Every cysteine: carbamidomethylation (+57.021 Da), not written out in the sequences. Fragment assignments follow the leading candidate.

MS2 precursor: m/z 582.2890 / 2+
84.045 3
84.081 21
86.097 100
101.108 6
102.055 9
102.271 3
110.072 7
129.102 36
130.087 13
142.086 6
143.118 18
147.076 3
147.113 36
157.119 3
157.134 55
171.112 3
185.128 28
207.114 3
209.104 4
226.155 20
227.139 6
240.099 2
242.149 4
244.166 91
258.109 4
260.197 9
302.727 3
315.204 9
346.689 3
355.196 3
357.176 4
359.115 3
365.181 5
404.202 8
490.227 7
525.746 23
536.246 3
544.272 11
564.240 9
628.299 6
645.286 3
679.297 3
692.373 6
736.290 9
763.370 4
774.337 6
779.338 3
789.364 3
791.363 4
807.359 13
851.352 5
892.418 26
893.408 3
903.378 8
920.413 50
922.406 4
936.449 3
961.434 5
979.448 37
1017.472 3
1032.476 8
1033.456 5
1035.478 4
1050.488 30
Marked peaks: y1+ (147.11), y2+ (244.17), y5+ (692.37), y5++ (346.69), y6++ (404.20), y8+ (979.45), y8++ (490.23), y9+ (1050.49), y9++ (525.75), b2+ (185.13), b3+ (242.15), b4+ (357.18), b6+ (628.30), b7+ (791.36), b8+ (920.41), b9+ (1017.47), y1-H2O+ (129.10), y1-NH3+ (130.09), y2-H2O+ (226.16), y2-NH3+ (227.14), y3-H2O+ (355.20), y8-H2O+ (961.43), y9-H2O+ (1032.48), y9-NH3+ (1033.46), b7-NH3+ (774.34), b8-NH3+ (903.38), a2+ (157.13), a7+ (763.37), a8+ (892.42), int(DRYE) (564.24), imm(E-H2O) (84.05), imm(K-NH3) (84.08), imm(L/I) (86.10), imm(K) (101.11), imm(E) (102.06)
Candidates:
#1 LAGDDRYEPK (0.99)
Modified residues: none | Chemical formula: C50H78N14O18 | Share of listed intensity explained: 82% | Bond coverage: 9 of 9 | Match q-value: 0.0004 | Source protein: COX5B-domain-containing protein (cox-5b, P90849) | Position in protein: 58-67 | Protein's organism: Caenorhabditis elegans | Precursor neutral mass: 1162.563 Da | Order not shown by the fragments: none

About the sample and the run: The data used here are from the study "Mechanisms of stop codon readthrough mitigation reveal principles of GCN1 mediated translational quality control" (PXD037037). Species in the dataset: Caenorhabditis elegans and Homo sapiens. The enzyme used for digestion was trypsin. Mass spectrometer: Q Exactive HF. Fragmentation method: HCD.